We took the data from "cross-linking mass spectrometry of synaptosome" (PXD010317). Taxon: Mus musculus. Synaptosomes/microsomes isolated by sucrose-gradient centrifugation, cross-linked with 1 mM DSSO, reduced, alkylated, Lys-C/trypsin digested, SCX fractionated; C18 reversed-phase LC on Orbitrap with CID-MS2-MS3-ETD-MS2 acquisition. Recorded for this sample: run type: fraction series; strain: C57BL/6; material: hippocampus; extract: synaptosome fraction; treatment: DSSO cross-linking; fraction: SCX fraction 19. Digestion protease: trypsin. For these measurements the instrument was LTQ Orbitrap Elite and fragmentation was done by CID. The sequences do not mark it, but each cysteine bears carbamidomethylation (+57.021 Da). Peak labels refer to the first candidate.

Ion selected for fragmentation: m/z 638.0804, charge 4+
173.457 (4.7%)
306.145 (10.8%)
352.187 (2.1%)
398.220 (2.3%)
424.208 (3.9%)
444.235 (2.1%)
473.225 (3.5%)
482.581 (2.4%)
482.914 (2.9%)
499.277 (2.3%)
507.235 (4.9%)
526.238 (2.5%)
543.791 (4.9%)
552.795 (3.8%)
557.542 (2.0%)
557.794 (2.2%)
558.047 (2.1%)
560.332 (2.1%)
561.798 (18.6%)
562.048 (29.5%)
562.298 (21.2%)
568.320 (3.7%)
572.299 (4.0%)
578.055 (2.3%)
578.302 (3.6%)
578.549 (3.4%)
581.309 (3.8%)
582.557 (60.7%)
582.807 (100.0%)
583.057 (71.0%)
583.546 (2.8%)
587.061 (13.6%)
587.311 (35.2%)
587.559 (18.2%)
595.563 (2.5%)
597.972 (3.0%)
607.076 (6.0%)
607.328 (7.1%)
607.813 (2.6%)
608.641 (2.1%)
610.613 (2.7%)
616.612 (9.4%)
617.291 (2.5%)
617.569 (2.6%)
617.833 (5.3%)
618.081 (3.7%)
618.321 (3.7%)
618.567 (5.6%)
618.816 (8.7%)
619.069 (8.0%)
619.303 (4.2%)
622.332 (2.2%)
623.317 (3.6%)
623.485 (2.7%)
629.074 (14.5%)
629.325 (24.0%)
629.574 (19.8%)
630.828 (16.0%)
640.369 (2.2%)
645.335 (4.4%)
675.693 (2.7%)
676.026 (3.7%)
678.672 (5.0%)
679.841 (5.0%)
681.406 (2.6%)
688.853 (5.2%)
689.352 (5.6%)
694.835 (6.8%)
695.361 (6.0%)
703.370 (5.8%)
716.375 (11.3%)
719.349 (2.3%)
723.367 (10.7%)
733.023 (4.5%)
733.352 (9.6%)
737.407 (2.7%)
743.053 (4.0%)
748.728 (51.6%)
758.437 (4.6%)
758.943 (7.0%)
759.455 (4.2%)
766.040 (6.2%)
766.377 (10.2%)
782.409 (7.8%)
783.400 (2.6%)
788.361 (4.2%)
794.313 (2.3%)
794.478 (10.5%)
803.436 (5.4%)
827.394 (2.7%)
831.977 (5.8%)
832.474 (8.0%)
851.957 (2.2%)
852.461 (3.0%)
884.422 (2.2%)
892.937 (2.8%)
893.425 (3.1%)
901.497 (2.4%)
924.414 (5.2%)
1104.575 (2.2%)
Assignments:
  507.235 y4
  424.208 y8++
  587.311 y11++ +GRI
  630.828 y12++ +S
  723.367 y14++ +GQ
  482.581 y14+++
  716.375 y20+++
  748.728 y21+++ +P
  561.798 y21++++
  782.409 y22+++ +T
  587.061 y22++++
  306.145 b3 +GFT
  1104.575 b10
  552.795 b10++
  581.309 b11++ +G
  645.335 b12++ +Q
  688.853 b13++ +S
  851.957 b16++ +GRI
  578.302 y11-H2O++
  543.791 b10-H2O++
  572.299 b11-H2O++
  679.841 b13-H2O++
  482.914 y14+++ isotope
  562.048 y21++++ isotope
  562.298 y21++++ 2nd isotope
  689.352 b13++ isotope
  852.461 b16++ isotope
Suggested sequence: GFTPLDRFGLGQSGRIPGSVNAM(+15.99)R (90%)
Monoisotopic mass: 2548.2969 Da
Precursor error: -1.7 ppm
Intensity explained: 33%
Bonds covered: 9 of 23
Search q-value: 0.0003
Protein's organism: Mus musculus
Observed mass: 2548.292 Da
Order taken from the database: G1-F2, L5-L10, G14-I16, P17-V20, N21-R24